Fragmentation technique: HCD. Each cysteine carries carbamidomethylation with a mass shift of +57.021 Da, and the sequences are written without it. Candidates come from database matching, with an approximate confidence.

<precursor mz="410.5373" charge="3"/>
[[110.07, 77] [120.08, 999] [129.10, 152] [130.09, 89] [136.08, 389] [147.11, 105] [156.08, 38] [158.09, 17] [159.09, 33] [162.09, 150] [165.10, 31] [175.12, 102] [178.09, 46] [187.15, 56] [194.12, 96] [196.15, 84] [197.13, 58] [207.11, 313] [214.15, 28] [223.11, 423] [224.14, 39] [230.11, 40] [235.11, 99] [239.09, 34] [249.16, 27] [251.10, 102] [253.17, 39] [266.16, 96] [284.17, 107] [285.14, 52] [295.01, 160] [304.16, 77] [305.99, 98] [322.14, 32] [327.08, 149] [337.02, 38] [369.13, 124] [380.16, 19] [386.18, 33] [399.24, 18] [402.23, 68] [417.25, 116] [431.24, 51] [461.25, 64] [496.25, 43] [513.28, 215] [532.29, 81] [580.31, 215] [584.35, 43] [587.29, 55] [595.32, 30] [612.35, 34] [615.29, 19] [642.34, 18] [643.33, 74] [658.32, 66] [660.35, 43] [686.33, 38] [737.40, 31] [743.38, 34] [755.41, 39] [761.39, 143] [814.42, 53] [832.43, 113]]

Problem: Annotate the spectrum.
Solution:
- Imm-H, 110.07
- Imm-F, 120.08
- y1-H2O, 129.10
- y1-NH3, 130.09
- Imm-Y, 136.08
- y1, 147.11
- a2, 207.11
- internal-SY-CO, 223.11
- internal-TQ, 230.11
- b2, 235.11
- internal-SY, 251.10
- y2-H2O, 266.16
- y2, 284.17
- internal-FH, 285.14
- internal-SYA, 322.14
- b3-H2O, 380.16
- internal-TFH, 386.18
- y3, 431.24
- y4, 532.29
- y5-H2O, 642.34
- y5, 660.35
- y6-H2O, 743.38
- y6, 761.39
- y7-H2O, 814.42
- y7, 832.43

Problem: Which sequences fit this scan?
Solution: FSYATQTFHK 99%

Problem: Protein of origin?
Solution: Plasma kallikrein (KLKB1, P03952), residues 150 to 159.

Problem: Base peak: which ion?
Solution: You are looking at Imm-F at m/z 120.08, which corresponds to the immonium ion of phenylalanine.

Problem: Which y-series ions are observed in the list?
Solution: y1, y2, y3, y4, y5, y6 and y7.